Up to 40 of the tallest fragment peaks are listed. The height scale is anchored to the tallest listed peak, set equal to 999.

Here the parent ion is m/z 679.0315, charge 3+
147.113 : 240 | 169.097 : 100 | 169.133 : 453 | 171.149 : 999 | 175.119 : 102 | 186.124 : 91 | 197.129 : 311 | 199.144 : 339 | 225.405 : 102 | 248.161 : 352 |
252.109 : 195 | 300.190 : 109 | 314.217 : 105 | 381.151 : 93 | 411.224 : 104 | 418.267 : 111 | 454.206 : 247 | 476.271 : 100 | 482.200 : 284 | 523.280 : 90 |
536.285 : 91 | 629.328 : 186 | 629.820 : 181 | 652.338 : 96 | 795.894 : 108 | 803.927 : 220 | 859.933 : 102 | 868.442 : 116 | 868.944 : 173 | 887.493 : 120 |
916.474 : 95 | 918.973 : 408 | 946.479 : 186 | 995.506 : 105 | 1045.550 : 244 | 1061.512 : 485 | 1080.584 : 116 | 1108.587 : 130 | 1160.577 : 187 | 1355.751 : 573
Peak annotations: 147.113 y1; 169.097 PA internal; 171.149 a2; 199.144 b2; 248.161 y2; 252.109 GGH internal; 300.190 b3; 381.151 EGGH internal; 411.224 b4-H2O; 418.267 y4; 803.927 y16²⁺; 859.933 y17-NH3²⁺; 868.442 y17²⁺; 868.944 y17²⁺ iso1; 887.493 y8; 918.973 y18²⁺; 1355.751 y13
Candidate sequences:
1. VVTEGGHPASGRPQLMGITK (0.90)
Chemical formula: C87H147N27O27S | Theoretical neutral mass: 2034.0680 Da | Error: +2.3 ppm | Matched intensity: 52% | Bonds covered: 8 of 19 | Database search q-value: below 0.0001 | Organism: Streptomyces peucetius | Stretches of unproven order: G5-H7, P8-R12, P13-M16, G17-I18
Likely interfering peptide: VPVDANEGVSIEK (2+), giving 197.129 b2; 476.271 y4; 946.479 y9; 1061.512 y10; 1160.577 y11

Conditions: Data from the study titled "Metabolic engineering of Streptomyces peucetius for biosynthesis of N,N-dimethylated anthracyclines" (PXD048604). Origin (species): Streptomyces peucetius subsp. caesius. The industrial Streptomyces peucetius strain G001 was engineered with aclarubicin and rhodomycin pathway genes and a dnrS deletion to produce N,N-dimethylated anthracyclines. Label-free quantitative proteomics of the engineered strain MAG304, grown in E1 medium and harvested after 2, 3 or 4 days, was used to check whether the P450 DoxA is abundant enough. Digestion: trypsin. Fragmentation: HCD; instrument: Q Exactive HF.